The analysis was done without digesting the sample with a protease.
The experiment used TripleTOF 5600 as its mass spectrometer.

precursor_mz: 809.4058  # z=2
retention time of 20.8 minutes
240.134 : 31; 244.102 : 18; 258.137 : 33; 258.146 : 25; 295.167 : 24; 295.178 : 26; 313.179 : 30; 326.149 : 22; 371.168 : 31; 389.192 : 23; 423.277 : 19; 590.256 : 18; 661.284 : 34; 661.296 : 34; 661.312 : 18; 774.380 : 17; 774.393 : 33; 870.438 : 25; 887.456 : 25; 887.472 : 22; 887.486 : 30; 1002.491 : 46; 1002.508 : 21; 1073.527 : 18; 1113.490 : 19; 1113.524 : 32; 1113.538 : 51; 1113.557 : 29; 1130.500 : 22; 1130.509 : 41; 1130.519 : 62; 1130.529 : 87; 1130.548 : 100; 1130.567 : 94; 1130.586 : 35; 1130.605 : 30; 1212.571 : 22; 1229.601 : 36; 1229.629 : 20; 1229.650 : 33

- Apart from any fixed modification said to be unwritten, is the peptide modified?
  No, none to report.

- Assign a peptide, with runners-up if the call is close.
  #1 VGTMVGADILAGREDN	firm, 99%

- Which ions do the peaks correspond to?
  240.134: b3-H2O
258.146: b3
389.192: b4
590.256: y5
661.284: y6
774.380: y7
870.438: y8-NH3
887.456: y8
1002.491: y9
1073.527: y10
1113.524: y11-NH3
1130.548: y11
1229.601: y12

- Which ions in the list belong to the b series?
  b3 and b4.

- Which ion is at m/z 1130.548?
  m/z 1130.548 is labelled y11, which refers to the last 11 residues (GADILAGREDN), charge 1+.